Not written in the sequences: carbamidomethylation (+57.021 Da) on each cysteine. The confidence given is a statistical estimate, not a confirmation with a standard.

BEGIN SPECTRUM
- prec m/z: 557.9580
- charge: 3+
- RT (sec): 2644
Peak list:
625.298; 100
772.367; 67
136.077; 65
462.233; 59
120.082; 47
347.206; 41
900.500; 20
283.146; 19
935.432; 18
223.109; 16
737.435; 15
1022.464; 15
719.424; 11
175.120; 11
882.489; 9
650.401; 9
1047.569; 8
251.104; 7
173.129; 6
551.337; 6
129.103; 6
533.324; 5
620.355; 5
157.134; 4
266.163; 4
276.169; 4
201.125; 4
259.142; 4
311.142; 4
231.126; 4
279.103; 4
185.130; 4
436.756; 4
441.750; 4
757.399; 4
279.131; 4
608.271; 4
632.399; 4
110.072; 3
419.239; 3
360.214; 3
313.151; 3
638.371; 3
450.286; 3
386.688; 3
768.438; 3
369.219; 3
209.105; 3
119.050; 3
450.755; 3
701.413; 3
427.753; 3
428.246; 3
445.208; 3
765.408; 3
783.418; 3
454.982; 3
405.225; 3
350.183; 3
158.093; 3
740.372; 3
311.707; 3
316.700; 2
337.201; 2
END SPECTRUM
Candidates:
- KHALTVSYFYDATR - 0.99
Modified residues: none; Monoisotopic mass: 1670.8417 Da; Precursor error: +6.3 ppm; Intensity explained: 90%; Bond coverage: 12 of 13; Protein: Homer protein homolog 3 (HOMER3, Q9NSC5); Position in protein: 32-45; Neutral mass: 1670.852 Da; Residues whose order the peaks leave open: K1-H2
Assignments: 110.072 = immonium H | 120.082 = immonium F | 136.077 = immonium Y | 157.134 = int(AL-CO) | 158.093 = y1-NH3 | 173.129 = int(TV-CO) | 175.120 = y1 | 185.130 = int(AL) | 201.125 = int(TV) | 209.105 = int(HA) | 223.109 = y4-NH3++ | 251.104 = int(SY) | 259.142 = y2-NH3 | 266.163 = b2 | 276.169 = y2 | 283.146 = int(YF-CO) | 311.142 = int(YF) | 313.151 = y5++ | 316.700 = b6-H2O++ | 337.201 = b3 | 347.206 = y3 | 360.214 = b7-H2O++ | 369.219 = b7++ | 386.688 = y6++ | 441.750 = b8-H2O++ | 445.208 = y4-NH3 | 450.286 = b4 | 450.755 = b8++ | 462.233 = y4 | 533.324 = b5-H2O | 551.337 = b5 | 608.271 = y5-NH3 | 625.298 = y5 | 650.401 = b6 | 719.424 = b7-H2O | 737.435 = b7 | 740.372 = b13-H2O++ | 772.367 = y6 | 882.489 = b8-H2O | 900.500 = b8 | 935.432 = y7 | 1022.464 = y8 | 1047.569 = b9

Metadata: Sample: Homo sapiens. Fragmented by HCD.